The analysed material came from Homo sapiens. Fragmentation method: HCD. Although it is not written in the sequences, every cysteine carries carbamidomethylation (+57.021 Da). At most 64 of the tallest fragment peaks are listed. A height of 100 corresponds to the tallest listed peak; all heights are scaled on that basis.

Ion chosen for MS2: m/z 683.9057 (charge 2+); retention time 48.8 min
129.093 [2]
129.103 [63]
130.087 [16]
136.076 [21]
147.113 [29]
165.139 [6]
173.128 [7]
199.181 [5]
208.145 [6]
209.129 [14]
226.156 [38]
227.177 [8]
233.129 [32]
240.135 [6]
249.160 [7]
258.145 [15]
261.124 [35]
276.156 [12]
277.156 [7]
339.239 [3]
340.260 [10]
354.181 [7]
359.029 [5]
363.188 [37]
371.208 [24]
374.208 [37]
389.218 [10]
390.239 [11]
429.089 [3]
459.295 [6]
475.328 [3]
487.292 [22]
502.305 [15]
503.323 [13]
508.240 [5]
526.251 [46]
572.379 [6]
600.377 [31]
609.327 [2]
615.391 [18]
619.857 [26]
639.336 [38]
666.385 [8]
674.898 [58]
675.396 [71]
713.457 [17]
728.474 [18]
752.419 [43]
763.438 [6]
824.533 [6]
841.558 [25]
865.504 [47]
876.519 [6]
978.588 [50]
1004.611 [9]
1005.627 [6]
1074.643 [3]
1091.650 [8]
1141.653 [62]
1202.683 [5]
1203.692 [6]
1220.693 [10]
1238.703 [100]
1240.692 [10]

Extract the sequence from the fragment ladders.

Precursor m/z 683.9057, charge 2+, neutral mass 1365.797 Da.

y series, reading in from the C-terminus, initial value water plus a proton (19.018):
y1 147.113: +128.095 = K
y2 276.156: +129.043 = E
y3 363.188: +87.032 = S
y4 526.251: +163.063 = Y
y5 639.336: +113.085 = L/I
y6 752.419: +113.083 = L/I
y7 865.504: +113.085 = L/I
y8 978.588: +113.084 = L/I
y9 1141.653: +163.065 = Y
y10 1238.703: +97.050 = P
Going from the last y ion to the whole peptide (MH+): 128.10 = K

For the b series, read from the N-terminus and start from a proton (1.007):
b2 226.156: +225.149 = a gap that could be K + P
b3 389.218: +163.062 = Y
b4 502.305: +113.087 = L/I
b5 615.391: +113.086 = L/I
b6 728.474: +113.083 = L/I
b7 841.558: +113.084 = L/I
b8 1004.611: +163.053 = Y
b9 1091.650: +87.039 = S
b10 1220.693: +129.043 = E
Last b -> MH+ - H2O (whole peptide): 128.10 = K

The peptide assignment is KPYLLLIYSEK, for which the calculated mass is 1365.791 Da. Caveat: nothing in these steps tells L from I.

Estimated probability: 99%
Fragment assignments:
129.103	y1-H2O
130.087	y1-NH3
136.076	imm Y
147.113	y1
199.181	int LL-CO
208.145	b2-H2O
209.129	b2-NH3
226.156	b2
227.177	int LL
233.129	int PY-CO
249.160	int YL-CO
258.145	y2-H2O
261.124	int PY
276.156	y2
277.156	int YL
340.260	int LLL
363.188	y3
371.208	b3-H2O
374.208	int PYL
389.218	b3
390.239	int YLL
487.292	int PYLL
502.305	b4
503.323	int YLLL
508.240	y4-H2O
526.251	y4
600.377	int PYLLL
615.391	b5
619.857	y10(2+)
639.336	y5
674.898	precursor-H2O(2+)
675.396	precursor-NH3(2+)
713.457	int PYLLLI
728.474	b6
752.419	y6
824.533	b7-NH3
841.558	b7
865.504	y7
978.588	y8
1004.611	b8
1091.650	b9
1141.653	y9
1202.683	b10-H2O
1203.692	b10-H2O isotope
1220.693	b10
1238.703	y10